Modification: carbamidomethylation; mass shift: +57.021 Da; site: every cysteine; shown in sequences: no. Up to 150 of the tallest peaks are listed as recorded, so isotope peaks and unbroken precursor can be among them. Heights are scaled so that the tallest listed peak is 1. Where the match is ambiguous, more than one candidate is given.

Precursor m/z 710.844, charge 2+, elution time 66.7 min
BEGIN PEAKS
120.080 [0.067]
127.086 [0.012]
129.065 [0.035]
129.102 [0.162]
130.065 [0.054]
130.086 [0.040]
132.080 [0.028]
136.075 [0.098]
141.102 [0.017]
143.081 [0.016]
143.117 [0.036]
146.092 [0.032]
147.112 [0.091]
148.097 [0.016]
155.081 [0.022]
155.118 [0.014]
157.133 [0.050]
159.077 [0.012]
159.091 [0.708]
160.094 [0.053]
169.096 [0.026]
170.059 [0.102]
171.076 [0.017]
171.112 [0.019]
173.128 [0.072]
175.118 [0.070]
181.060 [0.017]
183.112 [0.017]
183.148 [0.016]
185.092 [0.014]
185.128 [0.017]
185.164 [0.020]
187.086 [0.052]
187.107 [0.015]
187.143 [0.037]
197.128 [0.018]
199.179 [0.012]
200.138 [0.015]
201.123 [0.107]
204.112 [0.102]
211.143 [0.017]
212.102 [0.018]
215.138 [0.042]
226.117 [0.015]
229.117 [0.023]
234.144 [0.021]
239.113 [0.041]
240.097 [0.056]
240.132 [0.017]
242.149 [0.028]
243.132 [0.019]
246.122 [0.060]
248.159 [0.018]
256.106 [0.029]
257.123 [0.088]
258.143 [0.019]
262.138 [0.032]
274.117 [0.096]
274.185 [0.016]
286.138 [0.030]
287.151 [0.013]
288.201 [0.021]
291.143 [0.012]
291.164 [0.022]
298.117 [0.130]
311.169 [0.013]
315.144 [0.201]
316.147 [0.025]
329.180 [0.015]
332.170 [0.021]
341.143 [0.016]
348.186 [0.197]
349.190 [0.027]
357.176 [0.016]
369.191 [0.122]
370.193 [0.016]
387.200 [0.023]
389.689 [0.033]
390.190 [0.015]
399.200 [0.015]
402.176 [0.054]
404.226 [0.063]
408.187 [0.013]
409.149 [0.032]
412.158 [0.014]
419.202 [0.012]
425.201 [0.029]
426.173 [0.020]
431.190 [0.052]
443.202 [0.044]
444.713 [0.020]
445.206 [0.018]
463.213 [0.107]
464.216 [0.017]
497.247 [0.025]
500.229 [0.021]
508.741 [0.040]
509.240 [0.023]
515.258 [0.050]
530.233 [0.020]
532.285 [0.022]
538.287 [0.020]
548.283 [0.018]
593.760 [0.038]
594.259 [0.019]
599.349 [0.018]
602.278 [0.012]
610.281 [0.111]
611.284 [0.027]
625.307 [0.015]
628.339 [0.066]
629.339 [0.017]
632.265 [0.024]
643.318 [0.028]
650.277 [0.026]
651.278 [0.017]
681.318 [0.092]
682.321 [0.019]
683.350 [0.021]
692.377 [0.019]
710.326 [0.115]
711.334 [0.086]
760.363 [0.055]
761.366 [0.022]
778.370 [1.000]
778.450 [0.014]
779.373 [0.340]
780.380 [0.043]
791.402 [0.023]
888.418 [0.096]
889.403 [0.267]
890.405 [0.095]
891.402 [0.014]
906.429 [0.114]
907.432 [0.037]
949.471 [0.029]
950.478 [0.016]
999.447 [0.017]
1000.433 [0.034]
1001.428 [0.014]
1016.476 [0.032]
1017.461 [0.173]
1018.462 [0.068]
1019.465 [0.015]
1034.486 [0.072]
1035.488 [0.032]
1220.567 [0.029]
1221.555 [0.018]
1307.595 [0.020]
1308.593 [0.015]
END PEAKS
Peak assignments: 147.112 is y1 +K; 234.144 is y2 +S; 291.164 is y3 +G; 348.186 is y4 +G; 463.213 is y5 +D; 610.281 is y6 +F; 681.318 is y7 +A; 778.370 is y8 +P; 389.689 is y8++; 906.429 is y9 +Q; 1034.486 is y10 +Q; 1220.567 is y11 +W; 1307.595 is y12 +S; 201.123 is b2 +LS; 387.200 is b3 +W; 515.258 is b4 +Q; 643.318 is b5 +Q; 129.102 is y1-H2O; 130.086 is y1-NH3; 445.206 is y5-H2O; 760.363 is y8-H2O; 888.418 is y9-H2O; 889.403 is y9-NH3; 444.713 is y9-H2O++; 1016.476 is y10-H2O; 1017.461 is y10-NH3; 508.741 is y10-H2O++; 602.278 is y11-NH3++; 183.112 is b2-H2O; 369.191 is b3-H2O; 497.247 is b4-H2O; 625.307 is b5-H2O; 173.128 is a2; 141.102 is PA-CO internal; 169.096 is PA internal; 226.117 is QP internal; 246.122 is SW-CO internal; 256.106 is SW-H2O internal; 257.123 is QQ internal; 274.117 is SW internal; 287.151 is WQ-CO internal; 315.144 is WQ internal; 402.176 is SWQ internal; 431.190 is PAFD internal; 443.202 is WQQ internal; 530.233 is SWQQ internal; 120.080 is immonium F; 159.091 is immonium W; 160.094 is immonium W M+1; 316.147 is WQ internal M+1; 349.190 is y4 M+1; 370.193 is b3-H2O M+1; 390.190 is y8++ M+1; 464.216 is y5 M+1; 509.240 is y10-H2O++ M+1; 611.284 is y6 M+1; 682.321 is y7 M+1; 761.366 is y8-H2O M+1; 779.373 is y8 M+1; 780.380 is y8 M+2; 890.405 is y9-NH3 M+1; 891.402 is y9-NH3 M+2; 907.432 is y9 M+1; 1018.462 is y10-NH3 M+1; 1019.465 is y10-NH3 M+2; 1035.488 is y10 M+1; 1308.593 is y12 M+1
Candidates, best first:
1. LSWQQPAFDGGSK [near certain]
Elemental formula: C64H93N17O20; Theoretical neutral mass: 1419.6783 Da; From protein: Titin (Ttn, A2ASS6); Residues: 28575-28587

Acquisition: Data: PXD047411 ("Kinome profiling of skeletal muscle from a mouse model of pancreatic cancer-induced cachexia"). The sample is from Mus musculus. Digestion enzyme: trypsin. Tandem mass spectra were obtained on Q Exactive HF by means of HCD fragmentation.